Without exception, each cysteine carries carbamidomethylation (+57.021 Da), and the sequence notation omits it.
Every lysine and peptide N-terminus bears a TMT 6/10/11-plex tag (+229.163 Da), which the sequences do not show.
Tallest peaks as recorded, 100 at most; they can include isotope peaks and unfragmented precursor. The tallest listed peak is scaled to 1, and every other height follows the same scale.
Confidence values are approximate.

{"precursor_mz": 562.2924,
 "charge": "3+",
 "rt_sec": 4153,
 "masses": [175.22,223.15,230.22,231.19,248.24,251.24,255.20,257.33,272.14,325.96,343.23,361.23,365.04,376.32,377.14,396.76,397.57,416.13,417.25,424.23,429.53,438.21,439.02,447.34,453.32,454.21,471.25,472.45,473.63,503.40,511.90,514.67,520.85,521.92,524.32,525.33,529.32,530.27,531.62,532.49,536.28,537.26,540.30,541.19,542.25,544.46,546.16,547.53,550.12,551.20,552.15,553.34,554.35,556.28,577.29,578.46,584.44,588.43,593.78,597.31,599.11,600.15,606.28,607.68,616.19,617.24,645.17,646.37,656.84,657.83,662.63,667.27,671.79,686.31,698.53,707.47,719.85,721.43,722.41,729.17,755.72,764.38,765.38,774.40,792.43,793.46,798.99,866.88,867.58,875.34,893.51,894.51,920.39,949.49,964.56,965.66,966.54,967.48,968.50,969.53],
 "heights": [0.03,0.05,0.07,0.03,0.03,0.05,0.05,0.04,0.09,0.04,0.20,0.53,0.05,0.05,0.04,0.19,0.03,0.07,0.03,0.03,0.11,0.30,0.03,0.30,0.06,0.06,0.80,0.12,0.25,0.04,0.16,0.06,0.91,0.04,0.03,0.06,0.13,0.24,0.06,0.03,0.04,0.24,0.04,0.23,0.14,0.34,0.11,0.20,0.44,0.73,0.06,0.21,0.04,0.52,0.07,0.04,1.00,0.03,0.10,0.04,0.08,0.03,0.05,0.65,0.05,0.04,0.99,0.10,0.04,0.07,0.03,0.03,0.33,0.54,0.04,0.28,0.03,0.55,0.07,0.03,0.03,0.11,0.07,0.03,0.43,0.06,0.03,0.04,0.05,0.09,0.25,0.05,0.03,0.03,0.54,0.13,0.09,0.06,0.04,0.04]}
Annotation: 175.22 y1, 272.14 y2, 343.23 y3, 471.25 y4, 584.44 y5, 721.43 y6, 361.23 y6++, 396.76 y7++, 520.85 y9++, 530.27 b3, 645.17 b4, 964.56 b7, 551.20 b8++, 607.68 b9++, 671.79 b10++, 707.47 b11++, 255.20 y2-NH3, 453.32 y4-H2O, 511.90 y9-H2O++, 764.38 a5, 438.21 b6-H2O++ or y8-H2O++, 447.34 b6++ or y8++, 792.43 y7 or b5, 893.51 y8 or b6, 556.28 precursor-H2O+++, 472.45 y4 iso1, 646.37 b4 iso1, 722.41 y6 iso1, 965.66 b7 iso1
Best match: GENDFTAHLQAPR, probability 99%
Mods: only the fixed ones
Formula: C70[13C]4H114N21[15N]O23
Calculated mass: 1683.8532 Da
Bonds covered: 9 of 12
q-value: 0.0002
Protein match: Uncharacterized protein (PAPYR_6547, A0ABQ8UF06)
Protein positions: 379-391
Protein's organism: Paratrimastix pyriformis
Measured neutral mass: 1683.855 Da

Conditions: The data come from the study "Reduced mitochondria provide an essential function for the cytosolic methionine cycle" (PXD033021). Taxonomy: Paratrimastix pyriformis. Recorded for this sample: material: cells; tmt channels: differential centrifugation subcellular fractions (LOPIT). The proteins were cleaved with trypsin. Acquired on Orbitrap Fusion with CID. Low-resolution MS/MS; allow 0.5 m/z on fragment masses.